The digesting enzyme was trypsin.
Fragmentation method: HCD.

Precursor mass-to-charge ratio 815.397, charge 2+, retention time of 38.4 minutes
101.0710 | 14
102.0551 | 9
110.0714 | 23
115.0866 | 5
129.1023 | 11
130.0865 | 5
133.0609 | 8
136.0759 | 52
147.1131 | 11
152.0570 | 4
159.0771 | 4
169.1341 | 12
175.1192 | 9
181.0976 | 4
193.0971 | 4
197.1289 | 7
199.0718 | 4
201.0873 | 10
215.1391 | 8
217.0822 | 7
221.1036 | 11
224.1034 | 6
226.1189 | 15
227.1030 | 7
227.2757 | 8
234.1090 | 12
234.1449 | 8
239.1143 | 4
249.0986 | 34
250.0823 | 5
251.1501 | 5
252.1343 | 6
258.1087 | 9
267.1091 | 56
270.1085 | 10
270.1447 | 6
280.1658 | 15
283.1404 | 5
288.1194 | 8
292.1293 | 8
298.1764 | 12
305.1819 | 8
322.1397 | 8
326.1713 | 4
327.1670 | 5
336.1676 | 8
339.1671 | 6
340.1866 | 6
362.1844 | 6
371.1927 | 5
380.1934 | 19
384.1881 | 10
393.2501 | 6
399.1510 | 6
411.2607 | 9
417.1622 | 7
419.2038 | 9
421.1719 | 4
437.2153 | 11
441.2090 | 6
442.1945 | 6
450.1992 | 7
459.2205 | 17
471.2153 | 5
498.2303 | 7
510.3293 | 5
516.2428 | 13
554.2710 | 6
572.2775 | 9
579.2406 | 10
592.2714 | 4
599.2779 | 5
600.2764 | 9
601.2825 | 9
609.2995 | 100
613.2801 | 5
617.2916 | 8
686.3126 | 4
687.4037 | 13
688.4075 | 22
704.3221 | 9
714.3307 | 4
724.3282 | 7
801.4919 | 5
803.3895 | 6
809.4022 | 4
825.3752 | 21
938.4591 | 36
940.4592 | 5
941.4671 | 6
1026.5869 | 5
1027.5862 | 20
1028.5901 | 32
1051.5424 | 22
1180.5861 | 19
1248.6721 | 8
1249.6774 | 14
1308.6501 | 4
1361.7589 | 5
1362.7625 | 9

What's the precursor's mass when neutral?
Subtract 1.00728 from the m/z and multiply the result by 2: 1628.779 Da.

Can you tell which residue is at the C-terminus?
R (arginine).

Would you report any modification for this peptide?
Negative.

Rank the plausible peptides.
TGYQEILTDPSYSR - 99%

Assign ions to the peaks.
  101.0710 imm. Q
  102.0551 imm. E
  136.0759 imm. Y
  159.0771 b2
  175.1192 y1
  322.1397 b3
  371.1927 internal QEI
  421.1719 internal YQE
  450.1992 b4
  579.2406 b5
  592.2714 y5-NH3
  609.2995 y5
  724.3282 y6
  825.3752 y7
  938.4591 y8
  1051.5424 y9
  1180.5861 y10
  1308.6501 y11

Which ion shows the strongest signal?
The ion at m/z 609.2995 is y5, corresponding to the last 5 residues (PSYSR), charge 1+.

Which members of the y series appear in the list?
y1, y5, y6, y7, y8, y9, y10 and y11.